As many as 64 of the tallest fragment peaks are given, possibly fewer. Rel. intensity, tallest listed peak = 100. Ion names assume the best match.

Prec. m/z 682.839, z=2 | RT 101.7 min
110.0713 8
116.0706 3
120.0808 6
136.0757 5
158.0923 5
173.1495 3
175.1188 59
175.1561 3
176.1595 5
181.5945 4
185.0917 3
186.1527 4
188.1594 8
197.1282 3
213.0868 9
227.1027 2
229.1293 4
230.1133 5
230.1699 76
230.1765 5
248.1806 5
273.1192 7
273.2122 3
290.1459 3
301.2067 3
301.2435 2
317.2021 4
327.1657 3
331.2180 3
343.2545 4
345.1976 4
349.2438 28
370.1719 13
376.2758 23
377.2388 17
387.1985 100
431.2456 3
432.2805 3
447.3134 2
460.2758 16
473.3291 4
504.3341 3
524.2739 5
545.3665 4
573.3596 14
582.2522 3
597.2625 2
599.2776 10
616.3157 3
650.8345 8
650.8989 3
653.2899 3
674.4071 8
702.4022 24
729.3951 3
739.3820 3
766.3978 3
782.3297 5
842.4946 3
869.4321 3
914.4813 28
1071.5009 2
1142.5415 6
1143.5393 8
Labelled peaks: 175.1188 -> y(1)+ +R; 290.1459 -> y(2)+ +D; 387.1985 -> y(3)+ +P; 599.2776 -> y(5)+ +PD; 377.2388 -> b(1)+ +(+229.16)-F; 524.2739 -> b(2)+ +M(+15.99); 766.3978 -> b(4)+ +LE; 158.0923 -> y(1)-NH3+; 273.1192 -> y(2)-NH3+; 370.1719 -> y(3)-NH3+; 582.2522 -> y(5)-NH3+; 460.2758 -> b(2)-CH4SO+; 573.3596 -> b(3)-CH4SO+; 702.4022 -> b(4)-CH4SO+; 914.4813 -> b(6)-CH4SO+; 349.2438 -> a(1)+; 185.0917 -> int. PD-CO; 213.0868 -> int. PD; 227.1027 -> int. EP; 120.0808 -> Imm-F; 230.1699 -> tag ion
Candidates:
#1 (+229.16)-FM(+15.99)LEPDPDR (99%)
Chemical formula: C57[13C]4H94N13[15N]O19S
Explained intensity: 69%
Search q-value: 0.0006
Stretches of unproven order: L3-E4, P5-D6

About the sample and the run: This sample is of Sus scrofa domesticus origin. The study compares lung proteomes of control pigs and pigs that breathed hydrogen sulfide, using this as a test case for MS2, SPS-MS3 and real-time-search MS3 acquisition of TMT-labelled peptides. All conditions are pooled in one TMT 11-plex, so each run holds a mix of control and H2S samples and differs only in acquisition method. Conditions of this sample: material: lung tissue; tmt mix: control and hydrogen sulfide inhalation lung samples; fraction: fraction 4. Proteins were proteolysed with trypsin. Tandem mass spectra were obtained on Orbitrap Fusion Lumos by means of HCD fragmentation.